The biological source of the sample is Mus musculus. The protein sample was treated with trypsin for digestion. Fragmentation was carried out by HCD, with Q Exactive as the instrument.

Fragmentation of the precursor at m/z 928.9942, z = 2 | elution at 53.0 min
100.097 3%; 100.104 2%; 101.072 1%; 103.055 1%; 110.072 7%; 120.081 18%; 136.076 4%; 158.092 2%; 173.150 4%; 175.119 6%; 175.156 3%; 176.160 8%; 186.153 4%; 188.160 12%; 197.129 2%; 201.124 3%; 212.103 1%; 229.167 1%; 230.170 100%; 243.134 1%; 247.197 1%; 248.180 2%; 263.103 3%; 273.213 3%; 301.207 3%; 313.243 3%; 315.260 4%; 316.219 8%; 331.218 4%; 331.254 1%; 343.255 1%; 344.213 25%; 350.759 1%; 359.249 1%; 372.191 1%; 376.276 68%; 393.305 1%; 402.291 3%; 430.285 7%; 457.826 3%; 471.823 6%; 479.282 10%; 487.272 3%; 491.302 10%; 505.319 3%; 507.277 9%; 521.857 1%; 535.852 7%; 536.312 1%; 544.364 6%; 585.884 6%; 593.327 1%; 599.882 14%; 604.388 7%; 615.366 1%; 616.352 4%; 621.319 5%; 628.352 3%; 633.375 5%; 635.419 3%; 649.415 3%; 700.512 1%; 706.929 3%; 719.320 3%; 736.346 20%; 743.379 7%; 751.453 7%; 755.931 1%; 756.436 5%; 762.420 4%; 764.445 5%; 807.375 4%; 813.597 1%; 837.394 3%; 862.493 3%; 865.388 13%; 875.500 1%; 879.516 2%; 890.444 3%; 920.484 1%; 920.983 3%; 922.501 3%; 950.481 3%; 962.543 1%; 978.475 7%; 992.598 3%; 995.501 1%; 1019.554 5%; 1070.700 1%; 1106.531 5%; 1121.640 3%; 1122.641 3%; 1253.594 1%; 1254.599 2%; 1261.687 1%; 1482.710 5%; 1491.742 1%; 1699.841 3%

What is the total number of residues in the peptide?
Residues: 11.

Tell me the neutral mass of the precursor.
The expression (m/z − 1.00728) × 2 evaluates to 1855.974 Da.

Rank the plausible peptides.
  (+229.16)-NYNDELQFLDK(+229.16) (prob. 0.99)

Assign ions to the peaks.
ion	m/z
whole tag	230.170
y1	376.276
b1	344.213
b4	736.346
Imm-F	120.081
b5	865.388
y2	491.302
a2	479.282
b2	507.277
a1	316.219
y4	751.453
b6	978.475
y3	604.388
b7	1106.531
b3	621.319
Imm-Y	136.076
b4-NH3	719.320
y5-NH3	862.493
a5	837.394
y7+i	1122.641
a6	950.481
y6	992.598
y7	1121.640
y5	879.516
Imm-Q	101.072
a3	593.327
internal EL	243.134
prec-NH3^2	920.484
b8	1253.594
y1-NH3	359.249

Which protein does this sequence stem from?
RNA-splicing ligase RtcB homolog (Rtcb, Q99LF4), residues 4 to 14.

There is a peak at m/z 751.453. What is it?
m/z 751.453 is due to y4, that is, the last 4 residues (FLDK), charge 1+.

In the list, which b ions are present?
b1, b2, b3, b4, b5, b6, b7 and b8.

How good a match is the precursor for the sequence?
Calculated m/z 928.9934 implies an error of +0.9 ppm.